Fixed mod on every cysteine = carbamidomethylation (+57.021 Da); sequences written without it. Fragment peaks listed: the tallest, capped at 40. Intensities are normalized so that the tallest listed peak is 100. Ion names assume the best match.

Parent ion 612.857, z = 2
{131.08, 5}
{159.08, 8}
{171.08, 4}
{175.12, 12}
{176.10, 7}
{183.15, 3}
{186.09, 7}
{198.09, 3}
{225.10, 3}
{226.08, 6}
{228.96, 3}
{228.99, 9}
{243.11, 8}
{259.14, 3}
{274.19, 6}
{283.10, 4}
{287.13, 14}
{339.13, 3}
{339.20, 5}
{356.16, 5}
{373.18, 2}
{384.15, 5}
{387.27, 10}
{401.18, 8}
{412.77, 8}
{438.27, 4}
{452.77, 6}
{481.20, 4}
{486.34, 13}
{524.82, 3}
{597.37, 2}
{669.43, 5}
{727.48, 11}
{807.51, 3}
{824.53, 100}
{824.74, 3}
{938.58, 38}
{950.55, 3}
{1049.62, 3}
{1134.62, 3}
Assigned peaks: [(175.12, "y(1) +R"), (274.19, "y(2) +V"), (387.27, "y(3) +L"), (486.34, "y(4) +V"), (727.48, "y(6) +LQ"), (824.53, "y(7) +P"), (412.77, "y(7)^2"), (938.58, "y(8) +N"), (159.08, "b(2) +TG"), (287.13, "b(3) +Q"), (401.18, "b(4) +N"), (597.37, "y(5)-NH3"), (807.51, "y(7)-NH3"), (384.15, "b(4)-NH3"), (481.20, "b(5)-NH3"), (131.08, "a(2)"), (259.14, "a(3)"), (186.09, "int. GQ"), (243.11, "int. QN"), (339.20, "int. PLQ"), (438.27, "int. PLQV")]
Peptide call: TGQNPLQVLVR
Confidence: 0.65
Lower-ranked matches: TGQNPIQVLVR, probability 0.35
Leucine and isoleucine cannot be told apart here.

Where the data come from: Conditions of this sample: organism: Metallosphaera javensis; material: whole cells; treatment: none (host monoculture). Peptides were generated by digestion with trypsin. The peptide ions were fragmented by HCD; the mass spectrometer was Orbitrap Exploris 480.